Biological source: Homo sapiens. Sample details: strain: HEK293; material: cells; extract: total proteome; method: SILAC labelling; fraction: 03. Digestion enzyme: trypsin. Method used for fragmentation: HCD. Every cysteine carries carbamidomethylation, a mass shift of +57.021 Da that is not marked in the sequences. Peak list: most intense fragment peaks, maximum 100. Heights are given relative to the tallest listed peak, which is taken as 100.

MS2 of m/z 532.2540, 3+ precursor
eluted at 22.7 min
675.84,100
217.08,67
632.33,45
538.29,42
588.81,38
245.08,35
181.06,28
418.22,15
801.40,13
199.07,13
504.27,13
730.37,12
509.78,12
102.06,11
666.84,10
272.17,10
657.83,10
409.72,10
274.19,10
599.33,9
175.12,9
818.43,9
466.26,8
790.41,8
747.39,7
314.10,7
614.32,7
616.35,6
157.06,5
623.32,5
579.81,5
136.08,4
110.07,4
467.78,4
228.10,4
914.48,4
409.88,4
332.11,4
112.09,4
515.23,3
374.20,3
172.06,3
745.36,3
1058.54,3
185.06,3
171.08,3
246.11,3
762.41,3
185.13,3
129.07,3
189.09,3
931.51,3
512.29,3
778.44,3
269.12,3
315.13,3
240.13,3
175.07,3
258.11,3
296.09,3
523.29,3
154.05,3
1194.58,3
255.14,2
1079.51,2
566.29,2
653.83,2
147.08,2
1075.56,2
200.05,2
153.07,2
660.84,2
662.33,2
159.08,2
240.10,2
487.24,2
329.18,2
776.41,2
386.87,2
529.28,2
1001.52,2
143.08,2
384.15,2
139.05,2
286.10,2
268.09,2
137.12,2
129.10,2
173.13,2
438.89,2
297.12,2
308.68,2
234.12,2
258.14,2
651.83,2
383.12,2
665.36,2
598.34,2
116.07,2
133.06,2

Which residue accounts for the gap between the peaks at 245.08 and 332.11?
For a gap of 87.03, the match is serine (S), with residue mass 87.03.

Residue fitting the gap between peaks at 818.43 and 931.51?
Taking the difference yields 113.08, in agreement with leucine or isoleucine (L/I), residue mass 113.08.

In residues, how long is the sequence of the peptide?
A total of 15 residues.

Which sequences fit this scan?
DESSTGSLAMSTRPR
Confidence: high, 99%
Could also be: n/a

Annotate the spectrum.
{"y(1)": 175.12, "y(2)": 272.17, "y(5)": 616.35, "y(5)++": 308.68, "y(6)": 747.39, "y(6)++": 374.20, "y(7)": 818.43, "y(7)++": 409.72, "y(8)": 931.51, "y(8)++": 466.26, "y(9)++": 509.78, "y(10)": 1075.56, "y(10)++": 538.29, "y(11)++": 588.81, "y(12)++": 632.33, "y(13)++": 675.84, "b(2)": 245.08, "b(3)": 332.11, "y(2)-NH3": 255.14, "y(4)-NH3": 512.29, "y(5)-H2O": 598.34, "y(5)-NH3": 599.33, "y(6)-NH3": 730.37, "y(7)-NH3": 801.40, "y(8)-NH3": 914.48, "y(9)-NH3": 1001.52, "y(10)-NH3": 1058.54, "y(10)-H2O++": 529.28, "y(11)-H2O++": 579.81, "y(12)-H2O++": 623.32, "y(13)-H2O++": 666.84, "b(3)-H2O": 314.10, "a(2)": 217.08, "internal-SS-CO": 147.08, "internal-SS-H2O": 157.06, "internal-TG": 159.08, "internal-ST-H2O": 171.08, "internal-SS": 175.07, "internal-LA": 185.13, "internal-ST": 189.09, "internal-STG-H2O": 228.10, "internal-GSL-H2O": 240.13, "internal-STG": 246.11, "internal-GSL": 258.14, "internal-GSLA": 329.18, "imm. E": 102.06, "imm. R-NH3": 112.09}

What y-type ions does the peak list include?
y1, y2, y5, y6, y7, y8, y9, y10, y11, y12 and y13.

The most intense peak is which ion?
You are looking at y(13)++ at m/z 675.84, which corresponds to the last 13 residues (SSTGSLAMSTRPR), charge 2+.

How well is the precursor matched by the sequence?
Error -0.9 ppm vs. calculated m/z 532.2545.